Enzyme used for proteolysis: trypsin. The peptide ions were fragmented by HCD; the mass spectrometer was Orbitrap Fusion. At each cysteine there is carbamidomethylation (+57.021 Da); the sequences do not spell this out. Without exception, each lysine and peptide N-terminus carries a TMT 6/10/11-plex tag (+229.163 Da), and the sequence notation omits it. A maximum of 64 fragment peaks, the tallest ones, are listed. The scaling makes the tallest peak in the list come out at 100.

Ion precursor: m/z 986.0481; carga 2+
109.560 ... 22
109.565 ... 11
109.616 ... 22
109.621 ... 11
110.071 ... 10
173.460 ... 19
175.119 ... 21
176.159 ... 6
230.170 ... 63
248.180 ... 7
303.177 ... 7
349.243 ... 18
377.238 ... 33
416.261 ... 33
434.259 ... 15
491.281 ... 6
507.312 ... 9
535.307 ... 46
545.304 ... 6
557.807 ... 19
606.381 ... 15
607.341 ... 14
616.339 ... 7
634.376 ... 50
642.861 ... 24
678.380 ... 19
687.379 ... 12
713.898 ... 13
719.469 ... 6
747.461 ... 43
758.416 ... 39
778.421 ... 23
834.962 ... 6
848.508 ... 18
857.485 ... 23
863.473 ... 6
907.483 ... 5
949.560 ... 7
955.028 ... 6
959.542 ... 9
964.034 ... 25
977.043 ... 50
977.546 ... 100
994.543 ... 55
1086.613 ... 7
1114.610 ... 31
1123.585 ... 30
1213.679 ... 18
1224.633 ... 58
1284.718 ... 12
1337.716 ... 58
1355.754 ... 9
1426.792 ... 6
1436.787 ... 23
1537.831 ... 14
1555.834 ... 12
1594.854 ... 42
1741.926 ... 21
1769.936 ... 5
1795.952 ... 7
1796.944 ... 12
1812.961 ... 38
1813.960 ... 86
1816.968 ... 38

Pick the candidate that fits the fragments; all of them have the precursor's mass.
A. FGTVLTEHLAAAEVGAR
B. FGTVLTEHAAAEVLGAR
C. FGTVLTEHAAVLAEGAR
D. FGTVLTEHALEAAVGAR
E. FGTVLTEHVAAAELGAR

The answer is E. Matched b and y ions per candidate: 22 for A, 25 for B, 25 for C, 22 for D and 36 for E.

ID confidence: almost certain, 99%
What each peak is:
  175.119 y1 +R
  303.177 y3 +GA
  416.261 y4 +L
  545.304 y5 +E
  616.339 y6 +A
  687.379 y7 +A
  758.416 y8 +A
  857.485 y9 +V
  994.543 y10 +H
  1123.585 y11 +E
  1224.633 y12 +T
  1337.716 y13 +L
  1436.787 y14 +V
  1537.831 y15 +T
  1594.854 y16 +G
  377.238 b1 +F
  434.259 b2 +G
  535.307 b3 +T
  634.376 b4 +V
  747.461 b5 +L
  848.508 b6 +T
  977.546 b7 +E
  1114.610 b8 +H
  557.807 b8²⁺
  1213.679 b9 +V
  607.341 b9²⁺
  1284.718 b10 +A
  642.861 b10²⁺
  1355.754 b11 +A
  678.380 b11²⁺
  1426.792 b12 +A
  713.898 b12²⁺
  1555.834 b13 +E
  778.421 b13²⁺
  834.962 b14²⁺ +L
  863.473 b15²⁺ +G
  959.542 b7-H2O
  349.243 a1
  507.312 a3
  606.381 a4
  719.469 a5
  949.560 a7
  1086.613 a8
  977.043 precursor-H2O²⁺
  110.071 imm H
  230.170 intact tag